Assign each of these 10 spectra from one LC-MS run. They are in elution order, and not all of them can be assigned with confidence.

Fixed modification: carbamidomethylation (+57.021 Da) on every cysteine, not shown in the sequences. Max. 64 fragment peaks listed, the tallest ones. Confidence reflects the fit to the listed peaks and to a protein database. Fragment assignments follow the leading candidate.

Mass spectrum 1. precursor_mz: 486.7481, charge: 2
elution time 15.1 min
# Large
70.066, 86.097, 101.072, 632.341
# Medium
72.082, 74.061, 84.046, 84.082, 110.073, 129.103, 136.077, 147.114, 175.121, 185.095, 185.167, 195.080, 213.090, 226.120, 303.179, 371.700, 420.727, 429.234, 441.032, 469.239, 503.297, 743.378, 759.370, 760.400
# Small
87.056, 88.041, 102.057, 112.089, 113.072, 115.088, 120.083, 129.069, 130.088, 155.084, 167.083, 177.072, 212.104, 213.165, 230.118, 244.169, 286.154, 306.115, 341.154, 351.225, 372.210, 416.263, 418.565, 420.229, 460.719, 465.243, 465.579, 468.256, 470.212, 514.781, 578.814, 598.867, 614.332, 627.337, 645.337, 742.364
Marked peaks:
| m/z | ion |
|---|---|
| 70.066 | imm(P) |
| 84.046 | imm(E-H2O) |
| 86.097 | imm(L/I) |
| 88.041 | a1+ |
| 101.072 | imm(Q) |
| 102.057 | imm(E) |
| 112.089 | imm(R-NH3) |
| 175.121 | y1+ |
| 185.095 | a2+ |
| 195.080 | b2-H2O+ |
| 213.090 | b2+ |
| 226.120 | int(PQ) |
| 286.154 | y2-NH3+ |
| 303.179 | y2+ |
| 341.154 | b3+ |
| 371.700 | y6-H2O++ |
| 416.263 | y3+ |
| 420.229 | y7-H2O++ |
| 429.234 | y7++ |
| 503.297 | y4+ |
| 614.332 | y5-H2O+ |
| 632.341 | y5+ |
| 743.378 | y6-NH3+ |
| 760.400 | y6+ |
Top hit: DPQESIQR
Probability: 0.99

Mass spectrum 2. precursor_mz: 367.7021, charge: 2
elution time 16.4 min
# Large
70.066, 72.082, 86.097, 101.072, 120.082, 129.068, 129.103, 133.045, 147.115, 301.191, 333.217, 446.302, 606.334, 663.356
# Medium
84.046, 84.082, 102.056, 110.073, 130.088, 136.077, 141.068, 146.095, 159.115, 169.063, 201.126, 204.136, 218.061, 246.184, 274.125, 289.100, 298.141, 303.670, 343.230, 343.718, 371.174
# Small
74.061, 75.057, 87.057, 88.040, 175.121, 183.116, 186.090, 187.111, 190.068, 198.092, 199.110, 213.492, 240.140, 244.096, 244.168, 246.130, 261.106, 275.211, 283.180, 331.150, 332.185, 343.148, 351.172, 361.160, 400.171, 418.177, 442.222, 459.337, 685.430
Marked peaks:
| m/z | ion |
|---|---|
| 72.082 | imm(V) |
| 84.082 | imm(K-NH3) |
| 86.097 | imm(L/I) |
| 101.072 | a2+ |
| 129.068 | b2+ |
| 129.103 | y1-H2O+ |
| 130.088 | y1-NH3+ |
| 133.045 | imm(C(cam)) |
| 147.115 | y1+ |
| 159.115 | int(SV-CO) |
| 183.116 | int(LS-H2O) |
| 187.111 | int(SV) |
| 190.068 | int(GC-CO) |
| 201.126 | int(LS) |
| 218.061 | int(GC) |
| 246.130 | int(CL-CO) |
| 246.184 | y2+ |
| 261.106 | a3+ |
| 274.125 | int(CL) |
| 289.100 | b3+ |
| 303.670 | y5++ |
| 331.150 | int(GCL) |
| 332.185 | y6++ |
| 333.217 | y3+ |
| 343.148 | int(CLS-H2O) |
| 361.160 | int(CLS) |
| 418.177 | int(GCLS) |
| 446.302 | y4+ |
| 606.334 | y5+ |
| 663.356 | y6+ |
Top hit: AGCLSVK
Probability: 0.99

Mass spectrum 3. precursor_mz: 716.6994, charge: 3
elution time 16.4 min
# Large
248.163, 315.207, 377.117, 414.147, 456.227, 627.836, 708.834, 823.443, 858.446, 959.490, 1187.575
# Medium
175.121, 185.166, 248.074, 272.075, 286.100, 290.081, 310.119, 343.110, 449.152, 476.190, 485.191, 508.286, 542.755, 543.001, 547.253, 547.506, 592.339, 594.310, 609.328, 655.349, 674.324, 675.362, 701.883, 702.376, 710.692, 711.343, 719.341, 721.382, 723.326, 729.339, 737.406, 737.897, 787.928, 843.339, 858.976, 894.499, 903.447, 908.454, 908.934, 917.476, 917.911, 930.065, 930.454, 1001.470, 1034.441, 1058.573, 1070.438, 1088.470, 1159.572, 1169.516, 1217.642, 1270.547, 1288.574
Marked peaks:
| m/z | ion |
|---|---|
| 272.075 | b2-H2O+ |
| 290.081 | b2+ |
| 315.207 | y3+ |
| 343.110 | b3-H2O+ |
| 414.147 | b4-H2O+ |
| 485.191 | b5-H2O+ |
| 609.328 | y12++ |
| 655.349 | y7+ |
| 701.883 | y14++ |
| 710.692 | precursor-H2O+++ |
| 737.406 | y15++ |
| 787.928 | y16++ |
| 823.443 | y17++ |
| 858.976 | y18++ |
| 894.499 | y19++ |
| 908.934 | b19-NH3++ |
| 1001.470 | b21++ |
| 1217.642 | y12+ |
Top hit: ECAAAATAGKPPRPDGPADPAK
Probability: 0.90

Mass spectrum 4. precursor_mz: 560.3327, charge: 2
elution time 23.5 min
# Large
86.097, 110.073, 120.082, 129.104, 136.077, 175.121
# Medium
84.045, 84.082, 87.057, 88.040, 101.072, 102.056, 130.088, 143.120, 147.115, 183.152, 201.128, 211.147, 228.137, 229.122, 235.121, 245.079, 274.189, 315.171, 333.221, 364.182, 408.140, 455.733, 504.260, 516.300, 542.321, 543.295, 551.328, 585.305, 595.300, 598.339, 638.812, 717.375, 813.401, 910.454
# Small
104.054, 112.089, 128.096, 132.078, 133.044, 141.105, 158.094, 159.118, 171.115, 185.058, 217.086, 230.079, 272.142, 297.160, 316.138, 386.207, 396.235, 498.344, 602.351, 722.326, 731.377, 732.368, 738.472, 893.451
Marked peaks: none
Top hit: no peptide assigned

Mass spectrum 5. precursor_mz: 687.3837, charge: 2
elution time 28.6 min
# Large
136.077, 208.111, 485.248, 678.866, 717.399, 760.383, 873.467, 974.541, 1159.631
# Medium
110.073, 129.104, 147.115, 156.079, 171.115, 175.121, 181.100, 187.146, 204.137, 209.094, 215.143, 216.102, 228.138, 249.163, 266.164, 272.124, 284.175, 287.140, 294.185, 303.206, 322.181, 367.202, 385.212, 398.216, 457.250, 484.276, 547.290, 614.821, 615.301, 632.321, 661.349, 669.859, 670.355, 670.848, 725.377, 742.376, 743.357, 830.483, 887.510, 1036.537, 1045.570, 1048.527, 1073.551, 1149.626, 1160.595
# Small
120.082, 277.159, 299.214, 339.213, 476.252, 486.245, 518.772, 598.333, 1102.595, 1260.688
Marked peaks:
| m/z | ion |
|---|---|
| 175.121 | y1+ |
| 187.146 | a2+ |
| 215.143 | b2+ |
| 216.102 | int(TGG) |
| 228.138 | int(GLG) |
| 287.140 | y2-NH3+ |
| 476.252 | y4+ |
| 547.290 | y5+ |
| 678.866 | precursor-NH3++ |
| 717.399 | y7+ |
| 830.483 | y8+ |
| 887.510 | y9+ |
| 974.541 | y10+ |
| 1045.570 | y11+ |
| 1102.595 | y12+ |
| 1159.631 | y13+ |
Top hit: ITGGASGLGLATAER
Probability: 0.99

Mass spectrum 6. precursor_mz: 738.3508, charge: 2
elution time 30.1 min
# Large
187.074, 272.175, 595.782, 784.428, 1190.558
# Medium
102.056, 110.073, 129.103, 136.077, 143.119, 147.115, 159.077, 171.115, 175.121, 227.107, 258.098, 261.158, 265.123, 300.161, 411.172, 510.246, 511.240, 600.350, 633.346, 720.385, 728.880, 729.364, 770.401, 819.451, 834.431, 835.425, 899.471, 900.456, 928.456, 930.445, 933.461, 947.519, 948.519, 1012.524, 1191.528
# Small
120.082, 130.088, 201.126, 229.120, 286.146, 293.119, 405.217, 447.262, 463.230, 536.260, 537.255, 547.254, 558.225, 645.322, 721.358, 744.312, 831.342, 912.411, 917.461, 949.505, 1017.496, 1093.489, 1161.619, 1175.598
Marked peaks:
| m/z | ion |
|---|---|
| 110.073 | imm(H) |
| 129.103 | y1-H2O+ |
| 130.088 | y1-NH3+ |
| 136.077 | imm(Y) |
| 147.115 | y1+ |
| 159.077 | a2+ |
| 187.074 | b2+ |
| 261.158 | y3+ |
| 286.146 | b3+ |
| 447.262 | y5+ |
| 547.254 | y9++ |
| 595.782 | y10++ |
| 633.346 | y6+ |
| 645.322 | y11++ |
| 770.401 | y7+ |
| 933.461 | y8+ |
| 1190.558 | y10+ |
Top hit: DAVPCYHWSVGGK
Probability: 0.99

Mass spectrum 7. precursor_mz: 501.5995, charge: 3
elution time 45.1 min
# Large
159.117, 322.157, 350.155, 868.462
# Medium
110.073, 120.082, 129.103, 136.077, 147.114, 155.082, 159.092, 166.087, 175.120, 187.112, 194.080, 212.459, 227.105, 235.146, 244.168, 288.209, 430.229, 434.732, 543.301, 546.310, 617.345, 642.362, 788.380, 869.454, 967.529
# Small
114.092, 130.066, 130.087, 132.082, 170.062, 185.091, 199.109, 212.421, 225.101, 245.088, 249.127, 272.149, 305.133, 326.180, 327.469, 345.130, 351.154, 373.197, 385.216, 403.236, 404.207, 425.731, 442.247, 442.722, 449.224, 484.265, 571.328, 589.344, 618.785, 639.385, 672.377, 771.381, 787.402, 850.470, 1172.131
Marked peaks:
| m/z | ion |
|---|---|
| 110.073 | imm(H) |
| 129.103 | y1-H2O+ |
| 130.087 | y1-NH3+ |
| 136.077 | imm(Y) |
| 147.114 | y1+ |
| 159.092 | imm(W) |
| 187.112 | b2+ |
| 272.149 | y5++ |
| 385.216 | y3+ |
| 425.731 | y8-H2O++ |
| 434.732 | y8++ |
| 442.247 | y4+ |
| 449.224 | int(VWY) |
| 484.265 | y9++ |
| 543.301 | y5+ |
| 642.362 | y6+ |
| 868.462 | y8+ |
| 967.529 | y9+ |
Top hit: SVWYVPEVTGTHK
Probability: 0.99

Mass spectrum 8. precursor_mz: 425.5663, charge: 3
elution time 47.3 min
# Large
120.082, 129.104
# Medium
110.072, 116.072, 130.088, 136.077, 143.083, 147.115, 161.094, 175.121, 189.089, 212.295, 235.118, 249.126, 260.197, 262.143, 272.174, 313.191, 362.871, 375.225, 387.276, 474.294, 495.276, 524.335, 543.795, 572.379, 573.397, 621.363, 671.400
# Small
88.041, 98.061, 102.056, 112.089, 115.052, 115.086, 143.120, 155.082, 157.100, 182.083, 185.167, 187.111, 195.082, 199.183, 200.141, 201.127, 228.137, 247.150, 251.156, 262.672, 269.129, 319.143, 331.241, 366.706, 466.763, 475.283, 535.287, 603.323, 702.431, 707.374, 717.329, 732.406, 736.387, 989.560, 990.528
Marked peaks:
| m/z | ion |
|---|---|
| 110.072 | imm(H) |
| 112.089 | imm(R-NH3) |
| 120.082 | imm(F) |
| 161.094 | a2+ |
| 175.121 | y1+ |
| 189.089 | b2+ |
| 262.672 | y4++ |
| 269.129 | int(PGN) |
| 319.143 | int(GNF) |
| 362.871 | y9+++ |
| 387.276 | y3+ |
| 466.763 | y7++ |
| 495.276 | y8++ |
| 524.335 | y4+ |
| 535.287 | y9-NH3++ |
| 671.400 | y5+ |
Top hit: STPGNFFHVLR
Probability: 0.99

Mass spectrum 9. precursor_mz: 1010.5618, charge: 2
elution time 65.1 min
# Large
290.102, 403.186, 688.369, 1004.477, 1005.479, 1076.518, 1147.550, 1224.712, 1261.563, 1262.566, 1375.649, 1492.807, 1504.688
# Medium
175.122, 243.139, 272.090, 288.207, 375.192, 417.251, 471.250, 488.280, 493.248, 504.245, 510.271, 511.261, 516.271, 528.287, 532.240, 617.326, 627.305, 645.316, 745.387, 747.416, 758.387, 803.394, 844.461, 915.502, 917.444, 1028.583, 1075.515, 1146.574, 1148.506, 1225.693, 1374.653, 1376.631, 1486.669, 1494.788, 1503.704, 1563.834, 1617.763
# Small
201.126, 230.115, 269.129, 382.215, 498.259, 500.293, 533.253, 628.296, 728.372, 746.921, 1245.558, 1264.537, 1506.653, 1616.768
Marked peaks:
| m/z | ion |
|---|---|
| 504.245 | y4+ |
| 510.271 | b6-H2O+ |
| 511.261 | b6-NH3+ |
| 528.287 | b6+ |
| 617.326 | y5+ |
| 728.372 | y6-NH3+ |
| 745.387 | y6+ |
| 746.921 | y14++ |
| 747.416 | y14++ isotope |
| 844.461 | y7+ |
| 915.502 | y8+ |
| 1028.583 | y9+ |
| 1224.712 | y11+ |
| 1492.807 | y14+ |
| 1563.834 | y15+ |
Top hit: GGLTQAPGNPVLAVQINQDK
Probability: 0.90

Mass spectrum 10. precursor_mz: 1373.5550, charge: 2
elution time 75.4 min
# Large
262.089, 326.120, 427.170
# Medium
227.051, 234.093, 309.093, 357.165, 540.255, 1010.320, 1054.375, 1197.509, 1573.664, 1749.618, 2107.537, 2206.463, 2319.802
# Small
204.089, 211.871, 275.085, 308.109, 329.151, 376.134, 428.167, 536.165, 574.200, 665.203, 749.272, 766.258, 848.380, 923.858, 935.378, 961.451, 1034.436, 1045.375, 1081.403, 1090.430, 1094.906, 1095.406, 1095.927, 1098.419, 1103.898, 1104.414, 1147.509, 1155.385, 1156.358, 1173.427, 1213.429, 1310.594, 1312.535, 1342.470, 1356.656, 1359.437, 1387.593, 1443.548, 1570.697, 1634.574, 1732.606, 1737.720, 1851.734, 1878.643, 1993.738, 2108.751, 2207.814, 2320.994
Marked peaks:
| m/z | ion |
|---|---|
| 234.093 | a2+ |
| 262.089 | b2+ |
| 308.109 | y2-H2O+ |
| 326.120 | y2+ |
| 376.134 | b3+ |
| 427.170 | y3+ |
| 536.165 | b4+ |
| 540.255 | y4+ |
| 665.203 | b5+ |
| 766.258 | b6+ |
| 1010.320 | b8+ |
| 1045.375 | b17-H2O++ |
| 1054.375 | b17++ |
| 1094.906 | b18-H2O++ |
| 1095.406 | b18-NH3++ |
| 1103.898 | b18++ |
| 1155.385 | b9-H2O+ |
| 1156.358 | b9-NH3+ |
| 1359.437 | b11+ |
| 1387.593 | y11+ |
| 1573.664 | y13+ |
| 1732.606 | b14-NH3+ |
| 1749.618 | b14+ |
| 1878.643 | b15+ |
Top hit: TCNCETEDYGEKFDENDVITCF
Probability: 0.99

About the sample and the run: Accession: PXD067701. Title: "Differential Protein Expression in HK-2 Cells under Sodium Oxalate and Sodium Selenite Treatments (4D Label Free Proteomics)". The material is from Homo sapiens. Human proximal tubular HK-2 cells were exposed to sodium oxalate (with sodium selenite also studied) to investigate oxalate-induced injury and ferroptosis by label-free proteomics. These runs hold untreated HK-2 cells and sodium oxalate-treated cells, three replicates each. Sample conditions: strain: HK-2; material: cells; treatment: sodium oxalate. Digestion of the proteins employed trypsin. Fragment spectra were generated by HCD and measured on Q Exactive.